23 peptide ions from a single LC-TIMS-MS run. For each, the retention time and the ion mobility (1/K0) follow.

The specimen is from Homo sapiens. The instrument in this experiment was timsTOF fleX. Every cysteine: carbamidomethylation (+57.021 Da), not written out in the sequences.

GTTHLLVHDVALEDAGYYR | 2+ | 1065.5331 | 25.9 min | 1.263
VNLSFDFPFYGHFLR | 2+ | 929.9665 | 51.5 min | 1.178
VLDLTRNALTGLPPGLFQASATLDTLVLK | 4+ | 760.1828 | 60.7 min | 1.048
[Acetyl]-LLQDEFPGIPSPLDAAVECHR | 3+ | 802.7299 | 54.1 min | 1.066
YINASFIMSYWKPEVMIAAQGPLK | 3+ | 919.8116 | 55.5 min | 1.175
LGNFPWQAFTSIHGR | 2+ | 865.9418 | 38.6 min | 1.103
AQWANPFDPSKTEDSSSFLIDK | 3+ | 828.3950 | 39.3 min | 0.979
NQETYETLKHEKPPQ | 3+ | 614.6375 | 10.2 min | 0.930
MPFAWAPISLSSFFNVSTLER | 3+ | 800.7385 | 63.9 min | 1.099
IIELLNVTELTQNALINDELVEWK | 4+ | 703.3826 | 62.3 min | 0.978
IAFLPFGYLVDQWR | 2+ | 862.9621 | 59.8 min | 1.109
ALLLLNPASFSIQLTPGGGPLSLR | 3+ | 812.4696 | 60.5 min | 1.058
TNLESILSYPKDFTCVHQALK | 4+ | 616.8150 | 37.7 min | 0.888
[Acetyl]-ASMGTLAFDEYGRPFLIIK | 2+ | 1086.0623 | 55.9 min | 1.278
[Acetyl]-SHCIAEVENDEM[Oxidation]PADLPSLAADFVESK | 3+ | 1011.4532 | 51.7 min | 1.057
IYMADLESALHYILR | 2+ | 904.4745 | 55.8 min | 1.234
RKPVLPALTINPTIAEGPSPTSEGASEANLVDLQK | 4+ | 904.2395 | 38.3 min | 1.107
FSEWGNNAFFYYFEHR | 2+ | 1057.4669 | 45.9 min | 1.223
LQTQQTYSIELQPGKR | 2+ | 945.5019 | 19.1 min | 1.161
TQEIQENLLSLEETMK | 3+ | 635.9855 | 40.5 min | 0.871
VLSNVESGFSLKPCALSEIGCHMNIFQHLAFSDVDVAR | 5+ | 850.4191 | 53.2 min | 1.046
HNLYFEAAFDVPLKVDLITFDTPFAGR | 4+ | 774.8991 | 58.0 min | 1.045
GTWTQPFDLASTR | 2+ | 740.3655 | 33.2 min | 1.030